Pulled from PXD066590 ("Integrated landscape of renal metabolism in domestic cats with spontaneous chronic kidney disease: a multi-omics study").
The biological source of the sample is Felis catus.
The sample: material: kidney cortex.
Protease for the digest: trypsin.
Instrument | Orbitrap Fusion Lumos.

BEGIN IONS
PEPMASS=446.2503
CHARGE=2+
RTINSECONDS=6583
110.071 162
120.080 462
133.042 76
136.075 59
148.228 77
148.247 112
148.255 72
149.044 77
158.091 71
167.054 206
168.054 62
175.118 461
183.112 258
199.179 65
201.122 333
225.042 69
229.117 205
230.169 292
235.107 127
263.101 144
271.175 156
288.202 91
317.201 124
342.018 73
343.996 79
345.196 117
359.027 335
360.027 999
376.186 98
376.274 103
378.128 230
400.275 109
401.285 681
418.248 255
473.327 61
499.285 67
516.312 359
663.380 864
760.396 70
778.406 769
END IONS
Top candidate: IDFDIIR
Confidence: 70%
Other possibilities: LDFDLIR [25%]
I/L variants: identical fragment masses.
Observed mass: 890.486 Da
Annotation (top candidate):
ion	m/z
imm F	120.080
y1-NH3	158.091
y1	175.118
a2	201.122
b2	229.117
int. DF-CO	235.107
int. DF	263.101
y2-NH3	271.175
y2	288.202
b3	376.186
int. DFD	378.128
y3	401.285
y4-NH3	499.285
y4	516.312
y5	663.380
y6-H2O	760.396
y6	778.406